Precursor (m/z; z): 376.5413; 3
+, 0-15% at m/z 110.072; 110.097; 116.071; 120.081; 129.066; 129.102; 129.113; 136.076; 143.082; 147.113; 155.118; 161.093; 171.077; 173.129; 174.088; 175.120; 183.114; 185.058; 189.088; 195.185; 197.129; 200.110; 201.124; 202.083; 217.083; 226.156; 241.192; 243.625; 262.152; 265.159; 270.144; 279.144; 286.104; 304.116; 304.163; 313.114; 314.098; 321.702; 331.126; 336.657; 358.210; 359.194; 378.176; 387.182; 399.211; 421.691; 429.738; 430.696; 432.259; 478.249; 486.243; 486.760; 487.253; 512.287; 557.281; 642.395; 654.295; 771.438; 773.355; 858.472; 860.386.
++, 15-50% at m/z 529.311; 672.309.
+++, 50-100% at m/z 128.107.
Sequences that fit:
* (ac)-LNSELPKER | 0.90
Modified residues: acetylation on the N-terminus | Precursor mass error: +3.4 ppm | Intensity explained: 56% | Bonds covered: 8 of 8 | Source protein: Laminin subunit alpha-3 (LAMA3, Q16787) | Organism: Homo sapiens | Observed mass: 1126.602 Da | Order taken from the database: none
Annotated peaks:
- 175.120: y1
- 304.163: y2
- 432.259: y3
- 529.311: y4
- 265.159: y4++
- 642.395: y5
- 321.702: y5++
- 771.438: y6
- 858.472: y7
- 429.738: y7++
- 486.760: y8++
- 270.144: b2
- 512.287: y4-NH3
- 478.249: y8-NH3++
- 128.107: a1
- 174.088: int NS-CO
- 189.088: int SE-CO
- 202.083: int NS
- 217.083: int SE
- 226.156: int PK
- 313.114: int NSE-H2O
- 331.126: int NSE
- 129.113: Imm-R

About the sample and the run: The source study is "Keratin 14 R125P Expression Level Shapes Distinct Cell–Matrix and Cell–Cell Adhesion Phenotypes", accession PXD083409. The analysed material came from Homo sapiens. Experimental condition: material: integrin adhesion complexes from keratinocytes; time: 72 h culture; extract: DTBP-crosslinked integrin adhesion complex isolation, in-gel trypsin digestion. For digestion, trypsin was used. Spectrometer: Q Exactive HF.